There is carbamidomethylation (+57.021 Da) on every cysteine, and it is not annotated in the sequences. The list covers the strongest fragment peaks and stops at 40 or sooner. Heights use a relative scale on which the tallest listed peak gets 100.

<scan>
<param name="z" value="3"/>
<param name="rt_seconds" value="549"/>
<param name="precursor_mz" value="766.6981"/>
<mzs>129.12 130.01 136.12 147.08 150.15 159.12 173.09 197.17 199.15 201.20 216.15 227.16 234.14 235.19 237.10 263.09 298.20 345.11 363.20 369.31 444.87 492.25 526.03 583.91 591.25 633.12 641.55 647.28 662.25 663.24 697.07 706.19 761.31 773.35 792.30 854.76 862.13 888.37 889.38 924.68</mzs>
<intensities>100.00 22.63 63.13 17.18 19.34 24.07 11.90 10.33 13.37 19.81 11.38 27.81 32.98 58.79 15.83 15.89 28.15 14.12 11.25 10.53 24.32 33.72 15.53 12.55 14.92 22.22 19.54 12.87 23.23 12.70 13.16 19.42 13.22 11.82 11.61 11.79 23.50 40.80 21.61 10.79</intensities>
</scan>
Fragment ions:
| m/z | ion |
|---|---|
| 147.08 | y1 +K |
| 234.14 | y2 +S |
| 363.20 | y3 +E |
| 492.25 | y4 +E |
| 591.25 | y5 +V |
| 662.25 | y6 +A |
| 888.37 | y8 +PE |
| 583.91 | b9++ |
| 641.55 | b10++ +D |
| 129.12 | y1-H2O |
| 345.11 | y3-H2O |
| 444.87 | b7++ or y8++ |
| 706.19 | y12++ or b11++ |
| 773.35 | b6 or y7-H2O |
| 136.12 | imm. Y |
| 663.24 | y6 iso1 |
| 889.38 | y8 iso1 |
Suggested sequence: KLLDRFDYDDEPEAVEESK, 99%
Monoisotopic mass: 2297.0699 Da; Mass error: +1.1 ppm; Share of listed intensity explained: 53%; Backbone bonds with an ion: 9 of 18; Neutral mass: 2297.072 Da; Residues the ladder does not order: K1-D9, P12-E13

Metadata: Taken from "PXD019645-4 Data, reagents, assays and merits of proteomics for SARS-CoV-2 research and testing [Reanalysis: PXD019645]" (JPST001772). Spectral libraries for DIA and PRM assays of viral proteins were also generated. Protein cleavage by trypsin. The data come from Orbitrap Fusion Lumos. MS2 resolution: low (0.5 m/z tolerance).